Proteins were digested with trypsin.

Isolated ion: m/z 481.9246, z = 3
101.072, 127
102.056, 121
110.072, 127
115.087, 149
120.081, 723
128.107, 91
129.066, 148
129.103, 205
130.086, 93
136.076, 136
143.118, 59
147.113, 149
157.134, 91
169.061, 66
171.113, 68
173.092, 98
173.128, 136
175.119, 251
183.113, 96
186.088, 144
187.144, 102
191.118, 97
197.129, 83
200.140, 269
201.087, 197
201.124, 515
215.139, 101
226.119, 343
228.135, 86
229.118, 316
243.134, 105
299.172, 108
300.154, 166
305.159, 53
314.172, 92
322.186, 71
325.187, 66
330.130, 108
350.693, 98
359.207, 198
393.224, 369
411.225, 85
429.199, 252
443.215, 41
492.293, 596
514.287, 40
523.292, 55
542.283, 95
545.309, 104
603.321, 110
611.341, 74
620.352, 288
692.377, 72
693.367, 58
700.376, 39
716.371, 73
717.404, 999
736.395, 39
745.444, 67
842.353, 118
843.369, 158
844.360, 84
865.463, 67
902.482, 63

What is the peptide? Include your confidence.
VEAEIGQPQVAFR, probability 0.99

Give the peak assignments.
175.119: y1
322.186: y2
393.224: y3
492.293: y4
620.352: y5
717.404: y6
359.207: y6^2
902.482: y8
229.118: b2
300.154: b3
429.199: b4
542.283: b5
305.159: y2-NH3
603.321: y5-NH3
700.376: y6-NH3
350.693: y6-NH3^2
201.124: a2
514.287: a5
143.118: internal IG-CO
171.113: internal IG
173.092: internal EA-CO
186.088: internal GQ
200.140: internal QV-CO
201.087: internal EA
215.139: internal EI-CO
226.119: internal QP
228.135: internal QV
243.134: internal EI
299.172: internal IGQ
314.172: internal AEI
325.187: internal PQV
330.130: internal EAE
443.215: internal EAEI
101.072: Q immonium
102.056: E immonium
120.081: F immonium

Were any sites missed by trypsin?
None.

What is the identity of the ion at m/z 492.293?
Ion: y4. m/z: 492.293. Corresponds to the last 4 residues (VAFR), charge 1+.